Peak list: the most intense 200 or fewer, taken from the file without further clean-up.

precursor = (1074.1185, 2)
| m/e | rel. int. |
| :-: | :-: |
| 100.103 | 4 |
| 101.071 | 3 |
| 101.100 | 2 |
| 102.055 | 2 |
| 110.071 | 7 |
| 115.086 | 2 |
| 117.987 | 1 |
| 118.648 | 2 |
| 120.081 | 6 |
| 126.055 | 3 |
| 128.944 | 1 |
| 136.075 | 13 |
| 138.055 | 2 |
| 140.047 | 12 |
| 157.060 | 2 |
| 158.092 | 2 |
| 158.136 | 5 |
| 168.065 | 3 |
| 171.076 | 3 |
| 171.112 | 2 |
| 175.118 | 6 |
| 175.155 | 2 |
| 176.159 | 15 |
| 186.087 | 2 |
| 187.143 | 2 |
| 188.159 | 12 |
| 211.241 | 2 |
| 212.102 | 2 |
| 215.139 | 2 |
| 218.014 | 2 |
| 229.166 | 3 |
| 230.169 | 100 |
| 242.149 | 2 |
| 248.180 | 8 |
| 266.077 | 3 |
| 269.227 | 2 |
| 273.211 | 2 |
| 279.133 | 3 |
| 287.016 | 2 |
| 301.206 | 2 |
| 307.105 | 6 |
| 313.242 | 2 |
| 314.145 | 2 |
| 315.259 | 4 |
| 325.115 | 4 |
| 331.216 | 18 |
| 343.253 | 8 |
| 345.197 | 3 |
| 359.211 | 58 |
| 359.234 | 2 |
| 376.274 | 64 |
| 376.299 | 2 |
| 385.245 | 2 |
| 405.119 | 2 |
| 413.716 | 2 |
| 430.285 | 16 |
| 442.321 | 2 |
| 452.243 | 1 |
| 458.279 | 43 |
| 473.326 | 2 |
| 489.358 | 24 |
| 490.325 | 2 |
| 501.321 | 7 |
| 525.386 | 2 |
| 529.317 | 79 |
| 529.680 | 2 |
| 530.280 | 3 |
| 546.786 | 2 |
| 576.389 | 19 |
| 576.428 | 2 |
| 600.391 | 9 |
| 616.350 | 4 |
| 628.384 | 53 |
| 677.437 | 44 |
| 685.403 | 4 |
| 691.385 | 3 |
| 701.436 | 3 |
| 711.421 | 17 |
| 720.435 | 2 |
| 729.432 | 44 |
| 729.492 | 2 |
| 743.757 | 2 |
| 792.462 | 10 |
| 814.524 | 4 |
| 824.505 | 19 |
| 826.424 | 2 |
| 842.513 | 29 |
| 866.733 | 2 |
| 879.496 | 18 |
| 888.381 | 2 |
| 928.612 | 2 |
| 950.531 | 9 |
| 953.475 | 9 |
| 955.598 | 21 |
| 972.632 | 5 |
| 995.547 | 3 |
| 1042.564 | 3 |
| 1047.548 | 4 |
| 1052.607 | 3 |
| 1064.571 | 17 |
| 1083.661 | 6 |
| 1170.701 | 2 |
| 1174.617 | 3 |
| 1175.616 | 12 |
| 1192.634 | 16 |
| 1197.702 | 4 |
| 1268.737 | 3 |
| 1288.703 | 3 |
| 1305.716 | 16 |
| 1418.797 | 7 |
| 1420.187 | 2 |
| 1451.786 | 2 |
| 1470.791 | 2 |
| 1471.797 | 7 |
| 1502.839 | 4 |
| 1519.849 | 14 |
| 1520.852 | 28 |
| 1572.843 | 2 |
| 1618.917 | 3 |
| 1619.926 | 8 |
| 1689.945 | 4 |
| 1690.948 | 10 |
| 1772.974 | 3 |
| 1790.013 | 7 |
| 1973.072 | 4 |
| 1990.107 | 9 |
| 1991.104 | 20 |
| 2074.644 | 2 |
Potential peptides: {"[+229.1629]-EVAVTLLQNASDTSLK[+229.1629]": 0.99}
Formula: C88[13C]8H165N21[15N]2O31; Calculated mass: 2146.2251 Da; Cleavages seen: 15 of 15; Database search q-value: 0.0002; From protein: PH domain-containing protein (NEMVEDRAFT_v1g208676, A7S939); Residues: 225-240; Organism: Nematostella vectensis; Residues whose order the peaks leave open: none
Annotation: 376.274 [y1]; 489.358 [y2]; 576.389 [y3]; 677.437 [y4]; 792.462 [y5]; 879.496 [y6]; 950.531 [y7]; 1064.571 [y8]; 1192.634 [y9]; 1305.716 [y10]; 1418.797 [y11]; 1519.849 [y12]; 1618.917 [y13]; 1689.945 [y14]; 359.211 [b1]; 458.279 [b2]; 529.317 [b3]; 628.384 [b4]; 729.432 [b5]; 842.513 [b6]; 955.598 [b7]; 1083.661 [b8]; 1197.702 [b9]; 1268.737 [b10]; 1470.791 [b12]; 1047.548 [y8-NH3]; 1174.617 [y9-H2O]; 1175.616 [y9-NH3]; 711.421 [b5-H2O]; 824.505 [b6-H2O]; 331.216 [a1]; 430.285 [a2]; 501.321 [a3]; 600.391 [a4]; 701.436 [a5]; 814.524 [a6]; 158.092 [int(NA-CO)]; 171.112 [int(VA)]; 186.087 [int(NA)]; 187.143 [int(TL-CO)]; 215.139 [int(TL)]; 242.149 [int(LQ)]; 314.145 [int(QNA)]; 385.245 [int(AVTL)]; 101.071 [immonium Q]; 102.055 [immonium E]; 230.169 [whole tag]

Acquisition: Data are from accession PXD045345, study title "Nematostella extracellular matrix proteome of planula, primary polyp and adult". The sample was prepared from Nematostella vectensis. Sample conditions: material: decellularized mesoglea (extracellular matrix). Proteins were proteolysed with trypsin. The data come from Q Exactive.